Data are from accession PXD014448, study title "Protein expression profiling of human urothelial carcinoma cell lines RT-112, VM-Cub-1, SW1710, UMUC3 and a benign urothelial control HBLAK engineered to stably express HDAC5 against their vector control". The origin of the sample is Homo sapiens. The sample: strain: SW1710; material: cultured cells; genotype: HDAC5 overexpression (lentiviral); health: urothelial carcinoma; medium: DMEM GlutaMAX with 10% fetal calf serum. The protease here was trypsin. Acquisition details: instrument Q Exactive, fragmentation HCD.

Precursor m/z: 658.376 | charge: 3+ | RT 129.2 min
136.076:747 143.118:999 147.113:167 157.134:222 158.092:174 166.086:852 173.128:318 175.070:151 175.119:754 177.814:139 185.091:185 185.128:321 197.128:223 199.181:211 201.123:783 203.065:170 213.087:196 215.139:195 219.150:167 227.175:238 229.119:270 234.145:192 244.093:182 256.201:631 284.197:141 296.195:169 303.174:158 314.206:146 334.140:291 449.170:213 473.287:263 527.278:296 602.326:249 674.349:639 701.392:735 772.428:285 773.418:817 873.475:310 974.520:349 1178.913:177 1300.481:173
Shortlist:
* (cam)-LIQDFVLLTTAVEVAQR - more likely than not
Measured neutral mass: 1972.106 Da
Fragment matches: {"143.118": "a1", "158.092": "y1-NH3", "175.119": "y1", "197.128": "internal-LT-H2O", "199.181": "internal-LL-CO", "201.123": "internal-VE-CO", "215.139": "internal-LT", "227.175": "internal-LL", "229.119": "internal-VE", "244.093": "internal-QD", "256.201": "a2", "284.197": "b2", "303.174": "y2", "473.287": "y4", "527.278": "b4", "602.326": "y5", "674.349": "b5", "701.392": "y6", "772.428": "y7", "773.418": "b6", "873.475": "y8", "974.520": "y9"}